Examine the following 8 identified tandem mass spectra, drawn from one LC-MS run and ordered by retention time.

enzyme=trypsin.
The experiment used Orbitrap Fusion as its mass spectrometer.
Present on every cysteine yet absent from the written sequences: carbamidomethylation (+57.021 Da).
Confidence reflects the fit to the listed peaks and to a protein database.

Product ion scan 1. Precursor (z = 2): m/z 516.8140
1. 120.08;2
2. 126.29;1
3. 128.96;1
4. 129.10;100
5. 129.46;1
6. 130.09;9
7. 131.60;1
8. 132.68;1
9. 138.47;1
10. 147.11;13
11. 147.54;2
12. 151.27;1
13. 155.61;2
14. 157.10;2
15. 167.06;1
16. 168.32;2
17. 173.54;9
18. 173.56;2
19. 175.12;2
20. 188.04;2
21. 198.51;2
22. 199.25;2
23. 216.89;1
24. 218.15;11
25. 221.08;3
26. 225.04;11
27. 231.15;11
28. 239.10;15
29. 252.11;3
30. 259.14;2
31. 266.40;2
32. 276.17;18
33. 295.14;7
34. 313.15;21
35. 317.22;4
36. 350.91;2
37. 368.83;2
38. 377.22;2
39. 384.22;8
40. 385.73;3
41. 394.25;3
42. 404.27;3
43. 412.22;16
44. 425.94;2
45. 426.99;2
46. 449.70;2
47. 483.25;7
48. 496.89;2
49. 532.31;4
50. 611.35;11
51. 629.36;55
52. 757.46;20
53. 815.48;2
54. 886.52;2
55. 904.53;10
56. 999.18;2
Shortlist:
1. KFKPSQVAK - 0.99
Precursor error: +0.7 ppm | Bonds covered: 7 of 8 | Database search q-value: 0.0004 | Precursor neutral mass: 1031.613 Da | Residues whose order the peaks leave open: S5-Q6
Assignments:
129.10 → y1-H2O+
629.36 → y6+
313.15 → internal PSQ
757.46 → y7+
276.17 → b2+
412.22 → internal PSQV
147.11 → y1+
611.35 → y6-H2O+
218.15 → y2+
904.53 → y8+
130.09 → y1-NH3+
295.14 → internal PSQ-H2O
483.25 → internal PSQVA
317.22 → y3+
532.31 → y5+
404.27 → b3+
886.52 → b8+
815.48 → b7+
120.08 → F immonium
259.14 → b2-NH3+

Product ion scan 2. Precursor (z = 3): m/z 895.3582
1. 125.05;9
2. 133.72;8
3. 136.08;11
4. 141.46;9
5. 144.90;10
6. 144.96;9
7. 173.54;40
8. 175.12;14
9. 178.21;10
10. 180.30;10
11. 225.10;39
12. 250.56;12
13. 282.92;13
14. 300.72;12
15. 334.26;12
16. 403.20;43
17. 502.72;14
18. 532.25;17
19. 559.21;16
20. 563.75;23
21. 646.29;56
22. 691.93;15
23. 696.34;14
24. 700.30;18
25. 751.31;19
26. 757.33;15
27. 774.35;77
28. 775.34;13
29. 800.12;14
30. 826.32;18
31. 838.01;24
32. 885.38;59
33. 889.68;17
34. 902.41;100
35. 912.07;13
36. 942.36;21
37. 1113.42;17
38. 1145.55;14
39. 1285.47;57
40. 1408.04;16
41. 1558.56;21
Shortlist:
1. GDDRDGYYGNGDTGDSHQQNENGGR - 0.90
Precursor error: +0.5 ppm | Bonds covered: 12 of 24 | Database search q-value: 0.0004 | Precursor neutral mass: 2683.053 Da | Residues whose order the peaks leave open: G1-D2, D3-D5, G6-Y8, G9-N10, G11-D12, T13-D15, S16-H17, N22-G24
Assignments:
902.41 → y8+
774.35 → y7+
885.38 → y8-NH3+
1285.47 → b12+
646.29 → y6+
403.20 → y4+
225.10 → internal SH
838.01 → y23+++
563.75 → y10++
1558.56 → b15+
942.36 → b8+
700.30 → y13++
889.68 → precursor-NH3+++
1113.42 → b10+
532.25 → y5+
559.21 → b5+
175.12 → y1+
136.08 → Y immonium

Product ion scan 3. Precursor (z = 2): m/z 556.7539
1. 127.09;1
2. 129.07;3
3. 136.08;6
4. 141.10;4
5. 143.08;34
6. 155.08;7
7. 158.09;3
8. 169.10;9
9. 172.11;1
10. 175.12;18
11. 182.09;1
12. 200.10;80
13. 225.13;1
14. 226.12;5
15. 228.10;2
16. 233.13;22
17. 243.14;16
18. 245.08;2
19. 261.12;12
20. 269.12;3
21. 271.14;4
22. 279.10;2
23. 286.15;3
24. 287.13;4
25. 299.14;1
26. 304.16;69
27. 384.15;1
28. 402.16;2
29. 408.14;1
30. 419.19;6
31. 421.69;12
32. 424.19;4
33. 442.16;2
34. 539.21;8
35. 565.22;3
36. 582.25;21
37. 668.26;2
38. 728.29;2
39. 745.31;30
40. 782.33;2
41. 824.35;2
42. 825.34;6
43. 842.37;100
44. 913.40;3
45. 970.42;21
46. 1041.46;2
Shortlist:
1. AAGAPYYDER - 0.99
Precursor error: -0.2 ppm | Bonds covered: 9 of 9 | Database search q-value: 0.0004 | Precursor neutral mass: 1111.493 Da | Residues whose order the peaks leave open: none
Assignments:
842.37 → y6+
200.10 → b3+
304.16 → y2+
143.08 → b2+
745.31 → y5+
233.13 → internal PY-CO
970.42 → y8+
582.25 → y4+
175.12 → y1+
243.14 → a4+
421.69 → y6++
261.12 → internal PY
169.10 → internal AP
539.21 → internal PYYD
136.08 → Y immonium
825.34 → y6-NH3+
419.19 → y3+
226.12 → internal GAP
271.14 → b4+
424.19 → internal PYY
287.13 → y2-NH3+
141.10 → internal AP-CO
129.07 → internal AG
565.22 → y4-NH3+
913.40 → y7+
286.15 → y2-H2O+
158.09 → y1-NH3+
402.16 → y3-NH3+
279.10 → internal YD
824.35 → y6-H2O+
728.29 → y5-NH3+
245.08 → internal DE
668.26 → internal PYYDE
442.16 → internal YYD
1041.46 → y9+
172.11 → a3+
408.14 → internal YDE
182.09 → b3-H2O+

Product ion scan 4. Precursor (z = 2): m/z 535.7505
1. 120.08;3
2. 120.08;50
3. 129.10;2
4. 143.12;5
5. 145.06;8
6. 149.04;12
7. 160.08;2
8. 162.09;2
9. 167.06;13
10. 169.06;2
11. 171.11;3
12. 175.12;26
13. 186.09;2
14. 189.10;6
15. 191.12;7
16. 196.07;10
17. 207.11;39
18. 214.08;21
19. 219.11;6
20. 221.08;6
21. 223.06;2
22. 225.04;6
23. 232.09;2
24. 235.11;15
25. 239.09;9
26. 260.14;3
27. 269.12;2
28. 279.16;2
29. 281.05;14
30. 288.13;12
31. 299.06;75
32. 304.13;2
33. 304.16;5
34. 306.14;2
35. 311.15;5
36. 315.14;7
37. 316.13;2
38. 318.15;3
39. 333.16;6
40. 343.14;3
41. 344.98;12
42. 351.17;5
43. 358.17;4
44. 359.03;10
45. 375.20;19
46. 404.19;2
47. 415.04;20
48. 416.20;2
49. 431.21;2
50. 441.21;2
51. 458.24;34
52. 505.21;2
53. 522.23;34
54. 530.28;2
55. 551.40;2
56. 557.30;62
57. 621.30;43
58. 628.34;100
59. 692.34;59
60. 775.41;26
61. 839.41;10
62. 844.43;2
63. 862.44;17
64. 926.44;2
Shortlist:
1. GSSFAVM(ox)AER - 0.99
Precursor error: +0.2 ppm | Bonds covered: 8 of 9 | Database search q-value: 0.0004 | Precursor neutral mass: 1069.486 Da | Residues whose order the peaks leave open: G1-S2
Assignments:
628.34 → y6-CH4SO+
557.30 → y5-CH4SO+
692.34 → y6+
120.08 → F immonium
621.30 → y5+
522.23 → y4+
458.24 → y4-CH4SO+
775.41 → y7-CH4SO+
175.12 → y1+
214.08 → b3-H2O+
375.20 → y3+
862.44 → y8-CH4SO+
288.13 → internal SFA-H2O
839.41 → y7+
145.06 → b2+
304.16 → y2+
311.15 → y5++
358.17 → y3-NH3+
318.15 → internal AVM(ox)
306.14 → internal SFA
505.21 → y4-NH3+
232.09 → b3+
926.44 → y8+
279.16 → y5-CH4SO++

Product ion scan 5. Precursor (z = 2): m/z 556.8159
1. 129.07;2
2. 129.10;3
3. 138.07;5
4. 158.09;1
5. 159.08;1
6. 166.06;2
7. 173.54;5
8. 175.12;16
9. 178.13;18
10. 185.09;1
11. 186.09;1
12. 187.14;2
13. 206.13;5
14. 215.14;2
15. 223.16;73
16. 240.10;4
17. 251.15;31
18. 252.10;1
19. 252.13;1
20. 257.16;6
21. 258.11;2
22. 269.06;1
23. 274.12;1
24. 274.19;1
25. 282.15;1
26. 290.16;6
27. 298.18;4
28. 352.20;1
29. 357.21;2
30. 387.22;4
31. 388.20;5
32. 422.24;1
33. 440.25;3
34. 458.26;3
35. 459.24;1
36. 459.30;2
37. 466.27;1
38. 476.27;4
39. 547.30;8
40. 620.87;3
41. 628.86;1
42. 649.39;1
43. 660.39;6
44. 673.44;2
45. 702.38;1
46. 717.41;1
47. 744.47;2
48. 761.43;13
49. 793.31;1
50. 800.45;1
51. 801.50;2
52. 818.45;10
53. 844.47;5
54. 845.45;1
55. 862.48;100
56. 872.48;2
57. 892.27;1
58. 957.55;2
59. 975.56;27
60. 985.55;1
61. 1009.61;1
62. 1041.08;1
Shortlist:
1. HITTLAAMVR - 0.99
Precursor error: +0.0 ppm | Bonds covered: 8 of 9 | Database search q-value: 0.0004 | Precursor neutral mass: 1111.617 Da | Residues whose order the peaks leave open: A7-M8
Assignments:
862.48 → y8+
223.16 → a2+
251.15 → b2+
975.56 → y9+
175.12 → y1+
761.43 → y7+
547.30 → y5+
257.16 → y2-NH3+
660.39 → y6+
844.47 → y8-H2O+
388.20 → y3-NH3+
476.27 → y4+
387.22 → internal TTLA
215.14 → internal IT
357.21 → internal TLAA
187.14 → internal IT-CO
957.55 → y9-H2O+
845.45 → y8-NH3+
158.09 → y1-NH3+
459.24 → y4-NH3+
274.12 → internal AAM
274.19 → y2+
352.20 → b3+

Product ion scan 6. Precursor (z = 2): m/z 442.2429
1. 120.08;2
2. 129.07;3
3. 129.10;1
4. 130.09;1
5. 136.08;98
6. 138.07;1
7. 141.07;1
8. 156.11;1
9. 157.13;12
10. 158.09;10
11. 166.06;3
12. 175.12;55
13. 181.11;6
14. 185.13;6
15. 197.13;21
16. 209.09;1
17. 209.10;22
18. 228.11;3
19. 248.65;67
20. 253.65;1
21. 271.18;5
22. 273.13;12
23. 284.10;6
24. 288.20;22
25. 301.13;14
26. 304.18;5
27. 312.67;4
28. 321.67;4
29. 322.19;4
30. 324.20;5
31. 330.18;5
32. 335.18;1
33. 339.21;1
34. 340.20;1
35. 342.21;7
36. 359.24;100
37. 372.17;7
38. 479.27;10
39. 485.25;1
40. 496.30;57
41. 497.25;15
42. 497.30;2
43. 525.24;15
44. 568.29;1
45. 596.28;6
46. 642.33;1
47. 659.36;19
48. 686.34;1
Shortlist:
1. (pyro)-QLYHAIR - 0.99
Precursor error: +0.1 ppm | Bonds covered: 5 of 6 | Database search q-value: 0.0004 | Precursor neutral mass: 882.471 Da | Residues whose order the peaks leave open: Q1-L2
Assignments:
359.24 → y3+
136.08 → Y immonium
248.65 → y4++
496.30 → y4+
175.12 → y1+
209.10 → internal HA
288.20 → y2+
197.13 → a2+
659.36 → y5+
525.24 → b4+
497.25 → a4+
301.13 → internal YH
157.13 → internal AI-CO
273.13 → internal YH-CO
479.27 → y4-NH3+
158.09 → y1-NH3+
342.21 → y3-NH3+
372.17 → internal YHA
596.28 → b5+
181.11 → internal HA-CO
185.13 → internal AI
330.18 → y5++
271.18 → y2-NH3+
322.19 → internal HAI
321.67 → y5-NH3++
485.25 → internal LYHA
568.29 → a5+
642.33 → y5-NH3+

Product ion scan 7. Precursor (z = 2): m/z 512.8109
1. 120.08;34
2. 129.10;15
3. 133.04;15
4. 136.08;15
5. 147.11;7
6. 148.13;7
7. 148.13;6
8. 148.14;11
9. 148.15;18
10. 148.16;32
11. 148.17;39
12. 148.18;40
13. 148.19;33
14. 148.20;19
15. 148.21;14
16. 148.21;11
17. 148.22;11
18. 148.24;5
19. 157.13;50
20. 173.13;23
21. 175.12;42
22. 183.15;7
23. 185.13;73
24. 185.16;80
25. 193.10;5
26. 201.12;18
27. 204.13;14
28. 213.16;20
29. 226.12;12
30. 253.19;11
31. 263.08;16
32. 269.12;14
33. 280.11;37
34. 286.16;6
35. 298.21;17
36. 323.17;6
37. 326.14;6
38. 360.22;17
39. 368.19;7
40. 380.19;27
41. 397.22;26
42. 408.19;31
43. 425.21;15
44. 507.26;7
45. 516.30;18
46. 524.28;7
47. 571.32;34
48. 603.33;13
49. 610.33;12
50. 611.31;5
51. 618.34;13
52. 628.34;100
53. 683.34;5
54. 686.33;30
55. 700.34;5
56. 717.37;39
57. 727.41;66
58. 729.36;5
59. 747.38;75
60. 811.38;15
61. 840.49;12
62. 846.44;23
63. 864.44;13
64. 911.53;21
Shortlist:
1. IAIVGPNGVGK - 0.99
Precursor error: -0.4 ppm | Bonds covered: 8 of 10 | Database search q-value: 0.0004 | Precursor neutral mass: 1023.607 Da | Residues whose order the peaks leave open: P6-N7, G8-V9
Assignments:
628.34 → y7+
185.13 → b2+
727.41 → y8+
157.13 → a2+
571.32 → y6+
911.53 → y10+
360.22 → y4+
298.21 → b3+
425.21 → internal PNGVG
129.10 → y1-H2O+
269.12 → internal GPN
204.13 → y2+
840.49 → y9+
147.11 → y1+
368.19 → internal VGPN
326.14 → internal GPNG
286.16 → y6++
611.31 → y7-NH3+

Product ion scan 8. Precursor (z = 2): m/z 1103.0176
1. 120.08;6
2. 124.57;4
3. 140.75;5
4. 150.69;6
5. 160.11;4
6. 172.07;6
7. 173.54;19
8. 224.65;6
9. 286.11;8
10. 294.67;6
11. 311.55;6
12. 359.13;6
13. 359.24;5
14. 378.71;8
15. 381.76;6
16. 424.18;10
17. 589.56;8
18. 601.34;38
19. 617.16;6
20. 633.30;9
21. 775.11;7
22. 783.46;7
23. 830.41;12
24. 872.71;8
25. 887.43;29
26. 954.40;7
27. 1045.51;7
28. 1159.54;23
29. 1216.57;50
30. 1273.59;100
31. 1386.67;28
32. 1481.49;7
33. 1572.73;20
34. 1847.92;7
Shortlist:
1. SLNGNFGELGGGGGTGGGDNQLAR - 0.90
Precursor error: +0.0 ppm | Bonds covered: 10 of 23 | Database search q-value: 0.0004 | Precursor neutral mass: 2204.021 Da | Residues whose order the peaks leave open: S1-F6, G7-E8, G14-T15, G17-D19, N20-Q21, L22-R24
Assignments:
1273.59 → y15+
1216.57 → y14+
601.34 → y5+
887.43 → y9+
1386.67 → y16+
1159.54 → y13+
1572.73 → y18+
830.41 → y8+
633.30 → b6+
286.11 → internal NGN
1045.51 → y11+
120.08 → F immonium
172.07 → internal NG
359.24 → y3+